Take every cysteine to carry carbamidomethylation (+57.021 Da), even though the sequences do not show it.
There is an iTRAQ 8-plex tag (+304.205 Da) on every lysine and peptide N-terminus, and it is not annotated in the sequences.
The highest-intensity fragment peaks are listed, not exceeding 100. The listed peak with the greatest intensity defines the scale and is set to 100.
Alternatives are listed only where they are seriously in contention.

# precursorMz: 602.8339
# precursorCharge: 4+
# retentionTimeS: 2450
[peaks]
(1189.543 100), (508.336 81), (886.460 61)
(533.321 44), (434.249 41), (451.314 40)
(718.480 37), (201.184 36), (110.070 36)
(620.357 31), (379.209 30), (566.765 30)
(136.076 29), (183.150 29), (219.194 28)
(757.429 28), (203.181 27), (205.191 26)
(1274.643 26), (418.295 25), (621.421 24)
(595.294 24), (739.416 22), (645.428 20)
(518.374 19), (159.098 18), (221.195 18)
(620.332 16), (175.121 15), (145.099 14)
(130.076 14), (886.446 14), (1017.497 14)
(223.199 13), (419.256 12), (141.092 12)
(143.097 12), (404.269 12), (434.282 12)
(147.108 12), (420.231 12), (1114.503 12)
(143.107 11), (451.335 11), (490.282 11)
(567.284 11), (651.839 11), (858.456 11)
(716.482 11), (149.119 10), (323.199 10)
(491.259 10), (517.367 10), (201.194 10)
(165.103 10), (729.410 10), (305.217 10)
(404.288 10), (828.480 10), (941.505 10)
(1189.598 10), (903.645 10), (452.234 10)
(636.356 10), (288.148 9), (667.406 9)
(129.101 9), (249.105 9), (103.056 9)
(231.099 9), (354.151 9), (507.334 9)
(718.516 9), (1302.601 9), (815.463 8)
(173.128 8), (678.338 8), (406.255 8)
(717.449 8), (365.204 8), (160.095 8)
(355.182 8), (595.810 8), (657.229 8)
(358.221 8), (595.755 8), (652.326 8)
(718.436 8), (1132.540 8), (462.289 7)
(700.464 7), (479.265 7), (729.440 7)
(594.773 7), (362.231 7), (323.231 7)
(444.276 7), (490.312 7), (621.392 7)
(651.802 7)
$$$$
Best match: EVSHEMDGLIFQPIGK
Assignment confidence: 0.99
PTMs: only the fixed ones
Molecular formula: C94[13C]14H174N26[15N]2O31S
Calculated monoisotopic mass: 2407.3031 Da
Share of listed intensity explained: 40%
Bond coverage: 12 of 15
Measured neutral mass: 2407.306 Da
Ions assigned: 110.070 (immonium H), 379.209 (b4^2), 406.255 (a1), 434.249 (b1), 451.314 (y1), 508.336 (y2), 533.321 (b2), 566.765 (b7^2), 620.357 (b3), 621.421 (y3), 700.464 (y4-H2O), 718.480 (y4), 739.416 (b4-H2O), 757.429 (b4), 858.456 (a5), 886.460 (b5), 1017.497 (b6), 1114.503 (b7-H2O), 1132.540 (b7), 1189.543 (b8)

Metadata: The specimen is from Felis catus. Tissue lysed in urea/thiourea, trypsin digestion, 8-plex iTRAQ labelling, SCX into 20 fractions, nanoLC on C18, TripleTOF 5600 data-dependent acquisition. Sample details: time: 7 days post-infection. The protein sample was treated with trypsin for digestion. Note that the instrument was TripleTOF 5600.